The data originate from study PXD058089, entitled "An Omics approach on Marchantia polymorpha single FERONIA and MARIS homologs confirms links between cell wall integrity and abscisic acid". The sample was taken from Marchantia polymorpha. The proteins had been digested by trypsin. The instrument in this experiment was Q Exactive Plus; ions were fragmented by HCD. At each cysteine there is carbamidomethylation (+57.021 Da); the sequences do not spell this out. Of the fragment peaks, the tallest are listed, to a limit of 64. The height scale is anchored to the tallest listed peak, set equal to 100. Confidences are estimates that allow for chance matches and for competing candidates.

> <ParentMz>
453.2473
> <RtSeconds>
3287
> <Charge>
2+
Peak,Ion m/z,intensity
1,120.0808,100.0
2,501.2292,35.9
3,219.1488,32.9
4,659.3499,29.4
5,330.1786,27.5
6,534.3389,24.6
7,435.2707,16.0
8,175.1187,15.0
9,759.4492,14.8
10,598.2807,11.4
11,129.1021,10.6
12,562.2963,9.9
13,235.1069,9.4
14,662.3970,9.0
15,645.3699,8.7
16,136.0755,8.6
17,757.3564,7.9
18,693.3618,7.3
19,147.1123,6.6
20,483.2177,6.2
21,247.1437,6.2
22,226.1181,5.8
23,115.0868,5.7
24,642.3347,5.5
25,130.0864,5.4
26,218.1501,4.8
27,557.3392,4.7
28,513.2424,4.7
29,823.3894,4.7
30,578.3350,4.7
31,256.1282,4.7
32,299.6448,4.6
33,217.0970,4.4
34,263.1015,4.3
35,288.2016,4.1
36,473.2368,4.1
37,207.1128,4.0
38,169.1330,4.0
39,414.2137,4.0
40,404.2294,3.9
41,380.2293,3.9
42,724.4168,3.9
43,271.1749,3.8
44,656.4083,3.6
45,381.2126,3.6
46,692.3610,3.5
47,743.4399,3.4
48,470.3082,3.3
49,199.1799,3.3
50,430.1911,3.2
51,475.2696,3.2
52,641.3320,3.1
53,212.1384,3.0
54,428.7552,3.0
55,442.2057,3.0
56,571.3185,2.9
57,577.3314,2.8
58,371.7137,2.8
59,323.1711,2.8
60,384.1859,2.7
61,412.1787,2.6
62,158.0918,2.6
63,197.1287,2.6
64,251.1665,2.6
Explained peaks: 147.1123 y1 | 218.1501 y2 | 404.2294 y3 | 475.2696 y4 | 562.2963 y5 | 659.3499 y6 | 330.1786 y6++ | 247.1437 b2 | 129.1021 y1-H2O | 130.0864 y1-NH3 | 641.3320 y6-H2O | 219.1488 a2 | 169.1330 int. VP-CO | 197.1287 int. VP | 256.1282 int. PSA | 442.2057 int. PSAW | 513.2424 int. PSAWA | 120.0808 F immonium
Interpretation: FVPSAWAK (99%)
Molecular formula: C45H64N10O10
Calculated mass: 904.4807 Da
Share of listed intensity explained: 47%
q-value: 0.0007
Neutral mass: 904.480 Da
Stretches of unproven order: F1-V2